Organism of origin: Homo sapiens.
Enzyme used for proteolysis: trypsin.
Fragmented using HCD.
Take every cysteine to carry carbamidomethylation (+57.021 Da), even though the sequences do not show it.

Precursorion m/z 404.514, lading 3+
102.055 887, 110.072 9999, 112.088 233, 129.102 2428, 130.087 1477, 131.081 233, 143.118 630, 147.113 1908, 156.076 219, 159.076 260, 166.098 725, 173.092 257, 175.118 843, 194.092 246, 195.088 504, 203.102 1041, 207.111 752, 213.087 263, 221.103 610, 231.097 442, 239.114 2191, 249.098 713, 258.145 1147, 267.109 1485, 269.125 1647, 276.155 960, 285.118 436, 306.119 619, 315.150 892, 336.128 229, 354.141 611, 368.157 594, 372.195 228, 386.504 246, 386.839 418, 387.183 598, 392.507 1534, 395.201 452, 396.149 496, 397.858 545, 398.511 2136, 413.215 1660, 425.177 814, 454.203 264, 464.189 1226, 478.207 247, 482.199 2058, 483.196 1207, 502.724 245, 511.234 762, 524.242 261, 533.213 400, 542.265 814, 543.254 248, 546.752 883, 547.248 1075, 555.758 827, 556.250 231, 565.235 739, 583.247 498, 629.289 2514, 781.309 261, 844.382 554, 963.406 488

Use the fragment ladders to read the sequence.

The precursor appears at m/z 404.514 with charge 3+; its neutral mass is 1210.520 Da.

Stepping through the y ions from the C-terminus, beginning from water plus a proton (19.018):
y1 147.113: +128.095 = K
y2 276.155: +129.042 = E
y3 413.215: +137.060 = H
y5 629.289: +216.074 = a gap that fits D + T, or E + S (order open)
y(n) 844.382: +215.093 = a gap that fits N + T, or Q + S (order open)
From the end of the y ladder to the whole peptide (MH+): 367.15 = a gap (residues unknown)

The b-ion series, read from the N-terminus, with a start of 1.007 (one proton):
b2 239.114: +238.107 = a gap that fits H + T (order open)
b3 368.157: +129.043 = E
b4 425.177: +57.020 = G
b5 482.199: +57.022 = G
b6 583.247: +101.048 = T

What the steps support is [238.107]EGGT[216.074]HEK; they leave the rest open.

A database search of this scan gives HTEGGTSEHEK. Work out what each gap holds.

HT accounts for the 238.107 gap (calc. 238.107).
SE accounts for the 216.074 gap (calc. 216.075).
Peptide mass: 1210.521 Da (calculated).

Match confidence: 0.99
Fragment matches: 102.055 E immonium, 110.072 H immonium, 129.102 y1-H2O, 130.087 y1-NH3, 131.081 int GT-CO, 147.113 y1, 159.076 int GT, 203.102 int TE-CO, 207.111 y3^2, 213.087 int TE-H2O, 221.103 b2-H2O, 231.097 int TE, 239.114 b2, 249.098 int EH-H2O, 258.145 y2-H2O, 267.109 int EH, 276.155 y2, 315.150 y5^2, 336.128 int SEH-H2O, 354.141 int SEH, 368.157 b3, 395.201 y3-H2O, 396.149 int EHE, 398.511 precursor-H2O^3, 413.215 y3, 425.177 b4, 454.203 a5, 464.189 b5-H2O, 478.207 y9-H2O^2, 482.199 b5, 524.242 y4-H2O, 533.213 b10^2, 565.235 b6-H2O, 583.247 b6, 629.289 y5, 781.309 b8-H2O, 844.382 y8